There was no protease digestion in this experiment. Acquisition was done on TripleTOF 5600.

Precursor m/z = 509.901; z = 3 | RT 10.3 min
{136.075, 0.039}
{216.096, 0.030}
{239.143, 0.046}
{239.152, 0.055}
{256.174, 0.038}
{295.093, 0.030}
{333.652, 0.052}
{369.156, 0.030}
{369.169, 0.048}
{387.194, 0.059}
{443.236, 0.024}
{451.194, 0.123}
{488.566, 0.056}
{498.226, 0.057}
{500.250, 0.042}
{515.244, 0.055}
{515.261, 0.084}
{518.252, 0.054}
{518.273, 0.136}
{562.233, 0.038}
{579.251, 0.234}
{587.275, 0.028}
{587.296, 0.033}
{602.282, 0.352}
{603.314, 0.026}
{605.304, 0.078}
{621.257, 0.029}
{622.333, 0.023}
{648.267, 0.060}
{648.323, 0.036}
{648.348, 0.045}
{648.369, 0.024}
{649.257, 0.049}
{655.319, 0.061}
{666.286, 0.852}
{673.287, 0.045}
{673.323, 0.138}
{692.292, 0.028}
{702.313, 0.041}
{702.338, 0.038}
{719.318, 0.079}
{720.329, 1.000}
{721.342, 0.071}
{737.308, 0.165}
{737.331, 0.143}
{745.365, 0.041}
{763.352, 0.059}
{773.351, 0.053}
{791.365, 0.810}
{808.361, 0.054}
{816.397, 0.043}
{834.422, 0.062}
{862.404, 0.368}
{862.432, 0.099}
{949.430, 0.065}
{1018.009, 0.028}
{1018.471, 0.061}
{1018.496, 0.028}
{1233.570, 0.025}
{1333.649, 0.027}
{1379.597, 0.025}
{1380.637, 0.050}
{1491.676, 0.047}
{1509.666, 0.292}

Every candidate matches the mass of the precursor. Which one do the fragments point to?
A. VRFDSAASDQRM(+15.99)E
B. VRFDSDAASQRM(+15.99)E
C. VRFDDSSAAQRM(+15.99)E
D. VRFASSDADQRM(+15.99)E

Answer: B
Matched b and y ion counts: 10 for A, 17 for B, 11 for C and 10 for D.

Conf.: very strong
Peak assignments: SQ internal = 216.096 | b2-NH3 = 239.152 | b2 = 256.174 | y2 = 295.093 | y5(2+) = 333.652 | y6(2+) = 369.169 | b7-H2O(2+) = 387.194 | ASQR internal = 443.236 | y3 = 451.194 | parent-CH4SO(3+) = 488.566 | b4-H2O = 500.250 | y4-CH4SO = 515.261 | b4 = 518.273 | y4-NH3 = 562.233 | y4 = 579.251 | b5-H2O = 587.296 | y5-CH4SO = 602.282 | b5 = 605.304 | y5-H2O = 648.267 | y5-NH3 = 649.257 | y5 = 666.286 | y6-CH4SO = 673.323 | b6-H2O = 702.313 | y6-H2O = 719.318 | b6 = 720.329 | b6+i = 721.342 | y6 = 737.331 | b7-H2O = 773.351 | b7 = 791.365 | y7 = 808.361 | b8 = 862.404 | b9 = 949.430 | b11 = 1233.570 | b12 = 1380.637